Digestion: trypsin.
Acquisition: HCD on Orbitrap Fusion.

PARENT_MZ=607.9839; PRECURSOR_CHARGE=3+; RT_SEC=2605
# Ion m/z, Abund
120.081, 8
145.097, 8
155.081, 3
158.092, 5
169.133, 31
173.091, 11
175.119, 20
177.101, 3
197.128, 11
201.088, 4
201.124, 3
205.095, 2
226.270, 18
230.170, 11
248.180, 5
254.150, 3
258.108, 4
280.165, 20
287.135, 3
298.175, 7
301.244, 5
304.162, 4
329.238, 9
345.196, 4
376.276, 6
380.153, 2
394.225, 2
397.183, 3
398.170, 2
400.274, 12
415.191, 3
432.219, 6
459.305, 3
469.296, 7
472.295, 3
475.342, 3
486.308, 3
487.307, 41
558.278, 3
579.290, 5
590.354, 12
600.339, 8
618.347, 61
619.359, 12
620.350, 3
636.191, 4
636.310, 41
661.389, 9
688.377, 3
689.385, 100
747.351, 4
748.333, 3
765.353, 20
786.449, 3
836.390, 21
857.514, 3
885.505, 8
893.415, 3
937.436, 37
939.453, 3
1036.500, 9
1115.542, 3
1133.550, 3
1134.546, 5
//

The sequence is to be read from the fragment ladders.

Neutral mass 1820.930 Da (precursor m/z 607.9839, 3+).

Here is the y series, read from the C-terminus and starting from water plus a proton (19.018):
y1 175.119: +156.101 = R
y2 304.162: +129.043 = E
y3 432.219: +128.057 = Q
y4 579.290: +147.071 = F
y5 636.310: +57.020 = G
y6 765.353: +129.043 = E
y7 836.390: +71.037 = A
y8 937.436: +101.046 = T
y9 1036.500: +99.064 = V
y10 1133.550: +97.050 = P
Delta (MH+ - last y): 688.39 = residues left unassigned

Reading the b ions from the N-terminus, with a proton (1.007) as the start:
b1 329.238: +328.231 = V with the terminal +229.16
b2 400.274: +71.036 = A
b3 487.307: +87.033 = S
b4 618.347: +131.040 = M
b5 689.385: +71.038 = A
b7 885.505: +196.120 = a mass that would fit P + V

The peptide in the match is (+229.16)-VASMAPVTAEGFQER, at 1820.929 Da by calculation.

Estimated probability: 99%
What each peak is:
m/z 175.119: y_1
m/z 304.162: y_2
m/z 432.219: y_3
m/z 579.290: y_4
m/z 636.310: y_5
m/z 765.353: y_6
m/z 836.390: y_7
m/z 937.436: y_8
m/z 1036.500: y_9
m/z 1133.550: y_10
m/z 747.351: y_14^2
m/z 329.238: b_1
m/z 400.274: b_2
m/z 487.307: b_3
m/z 618.347: b_4
m/z 689.385: b_5
m/z 885.505: b_7
m/z 158.092: y_1-NH3
m/z 287.135: y_2-NH3
m/z 415.191: y_3-NH3
m/z 748.333: y_6-NH3
m/z 1115.542: y_10-H2O
m/z 558.278: y_10-H2O^2
m/z 469.296: b_3-H2O
m/z 600.339: b_4-H2O
m/z 301.244: a_1
m/z 590.354: a_4
m/z 661.389: a_5
m/z 857.514: a_7
m/z 145.097: internal TA-CO
m/z 155.081: internal TA-H2O
m/z 169.133: internal PV-CO
m/z 173.091: internal TA
m/z 177.101: internal GF-CO
m/z 197.128: internal PV
m/z 201.088: internal AE
m/z 201.124: internal VT
m/z 205.095: internal GF
m/z 258.108: internal QE
m/z 280.165: internal PVT-H2O
m/z 298.175: internal PVT
m/z 120.081: immonium F
m/z 230.170: whole tag